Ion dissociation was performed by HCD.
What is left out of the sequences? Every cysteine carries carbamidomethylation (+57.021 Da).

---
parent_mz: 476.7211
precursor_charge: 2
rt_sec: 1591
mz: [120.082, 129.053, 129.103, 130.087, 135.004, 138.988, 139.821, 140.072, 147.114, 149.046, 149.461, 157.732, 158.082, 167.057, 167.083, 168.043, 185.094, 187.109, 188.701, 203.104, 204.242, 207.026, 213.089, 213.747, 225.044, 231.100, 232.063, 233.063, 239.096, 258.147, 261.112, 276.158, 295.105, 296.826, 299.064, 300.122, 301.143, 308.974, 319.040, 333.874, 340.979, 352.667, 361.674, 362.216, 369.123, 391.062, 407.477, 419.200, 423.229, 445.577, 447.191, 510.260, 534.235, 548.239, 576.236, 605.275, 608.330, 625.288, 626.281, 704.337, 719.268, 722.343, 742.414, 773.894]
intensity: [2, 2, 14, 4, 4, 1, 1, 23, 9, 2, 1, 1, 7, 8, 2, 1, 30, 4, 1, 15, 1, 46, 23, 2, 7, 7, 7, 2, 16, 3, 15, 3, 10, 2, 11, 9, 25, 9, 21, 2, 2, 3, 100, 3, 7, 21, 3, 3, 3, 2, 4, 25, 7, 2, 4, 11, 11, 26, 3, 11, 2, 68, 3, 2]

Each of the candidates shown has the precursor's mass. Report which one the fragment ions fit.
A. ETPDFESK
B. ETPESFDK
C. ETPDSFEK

Answer: C, ETPDSFEK. Ion matches (b and y): 6 for A, 5 for B and 8 for C.

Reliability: 99%
Fragment assignments:
m/z 361.67: y6++
m/z 722.34: y6+
m/z 625.29: y5+
m/z 510.26: y4+
m/z 213.09: b2-H2O+
m/z 203.10: a2+
m/z 129.10: y1-H2O+
m/z 704.34: y6-H2O+
m/z 300.12: internal-PDS
m/z 147.11: y1+
m/z 231.10: b2+
m/z 576.24: internal-PDSFE
m/z 130.09: y1-NH3+
m/z 447.19: internal-PDSF
m/z 423.23: y3+
m/z 258.15: y2-H2O+
m/z 352.67: y6-H2O++
m/z 276.16: y2+
m/z 120.08: imm F